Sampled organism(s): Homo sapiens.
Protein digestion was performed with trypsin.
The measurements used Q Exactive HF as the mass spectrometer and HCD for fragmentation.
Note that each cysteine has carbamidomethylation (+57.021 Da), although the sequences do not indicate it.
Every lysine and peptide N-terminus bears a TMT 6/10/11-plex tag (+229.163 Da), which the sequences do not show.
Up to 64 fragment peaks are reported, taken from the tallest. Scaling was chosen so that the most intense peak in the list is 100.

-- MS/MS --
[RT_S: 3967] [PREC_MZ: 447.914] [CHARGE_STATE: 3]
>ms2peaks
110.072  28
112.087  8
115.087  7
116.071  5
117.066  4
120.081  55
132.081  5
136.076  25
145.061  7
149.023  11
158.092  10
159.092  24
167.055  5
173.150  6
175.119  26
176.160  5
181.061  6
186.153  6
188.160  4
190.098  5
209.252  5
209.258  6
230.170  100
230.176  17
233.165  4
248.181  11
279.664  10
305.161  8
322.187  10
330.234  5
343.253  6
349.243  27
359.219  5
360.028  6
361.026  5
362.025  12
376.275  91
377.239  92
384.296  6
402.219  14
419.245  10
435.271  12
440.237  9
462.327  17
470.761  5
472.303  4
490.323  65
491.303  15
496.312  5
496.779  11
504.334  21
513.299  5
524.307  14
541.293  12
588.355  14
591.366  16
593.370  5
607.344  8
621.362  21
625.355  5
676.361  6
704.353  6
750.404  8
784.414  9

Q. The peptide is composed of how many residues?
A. Residues: 8.

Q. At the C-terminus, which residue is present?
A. R, that is, arginine.

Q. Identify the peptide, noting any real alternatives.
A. GDRYWLFR
Confidence in the match: 99%
Next best: none close

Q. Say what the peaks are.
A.
  230.170 intact tag
  120.081 imm F
  175.119 y1
  136.076 imm Y
  159.092 imm W
  402.219 b2
  541.293 b3-NH3
  435.271 y3
  158.092 y1-NH3
  279.664 b3^2+
  322.187 y2
  784.414 y5
  112.087 imm R-NH3
  305.161 y2-NH3
  704.353 b4-NH3
  470.761 y6^2+